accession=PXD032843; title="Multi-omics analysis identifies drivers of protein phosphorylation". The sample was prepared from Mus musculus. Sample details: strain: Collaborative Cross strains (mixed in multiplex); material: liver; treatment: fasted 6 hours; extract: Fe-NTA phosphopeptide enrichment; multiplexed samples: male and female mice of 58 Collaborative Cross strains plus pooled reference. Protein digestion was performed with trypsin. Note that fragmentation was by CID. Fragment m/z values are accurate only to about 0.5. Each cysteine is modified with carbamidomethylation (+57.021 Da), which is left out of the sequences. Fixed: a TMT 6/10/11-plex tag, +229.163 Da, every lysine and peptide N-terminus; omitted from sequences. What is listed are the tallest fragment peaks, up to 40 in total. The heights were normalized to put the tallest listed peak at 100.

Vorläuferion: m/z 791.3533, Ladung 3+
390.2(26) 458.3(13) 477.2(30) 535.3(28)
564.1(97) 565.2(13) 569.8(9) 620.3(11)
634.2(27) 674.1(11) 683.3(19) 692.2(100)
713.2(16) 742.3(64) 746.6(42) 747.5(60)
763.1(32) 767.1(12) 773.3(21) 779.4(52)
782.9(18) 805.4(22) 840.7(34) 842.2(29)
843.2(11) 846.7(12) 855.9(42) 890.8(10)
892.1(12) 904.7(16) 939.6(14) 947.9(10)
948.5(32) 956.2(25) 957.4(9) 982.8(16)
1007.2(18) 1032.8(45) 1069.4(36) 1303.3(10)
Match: LDGPTENIS[+79.9663]EDEAQSSSQR, probability 0.99
Mods: phosphorylation on S9 | Elemental formula: C89[13C]4H152N26[15N]O43P | Monoisotopic mass: 2371.0379 Da | Error: +0.1 ppm | Explained intensity: 66% | Bond coverage: 12 of 18 | Source protein: La ribonucleoprotein 1B (Larp1b, F6U5V1) | Residues: 258-276 | Neutral mass: 2371.038 Da | Stretches of unproven order: L1-D2, G3-T5, S9-E10, S17-R19
Peak annotations:
- y_3, 390.2
- b_2, 458.3
- y_4, 477.2
- b_8^2, 535.3
- y_5, 564.1
- y_5 M+1, 565.2
- b_9-98^2, 569.8
- b_10-98^2, 634.2
- y_6-18 or b_10-18^2, 674.1
- b_10^2, 683.3
- y_6, 692.2
- b_5, 713.2
- y_7, 763.1
- b_12^2, 805.4
- b_13^2, 840.7
- b_6, 842.2
- b_6 M+1, 843.2
- b_14-98^2, 855.9
- y_8, 892.1
- b_14^2, 904.7
- b_15^2, 948.5
- b_7, 956.2
- b_7 M+1, 957.4
- b_16-18^2, 982.8
- y_9, 1007.2
- b_8, 1069.4
- y_11, 1303.3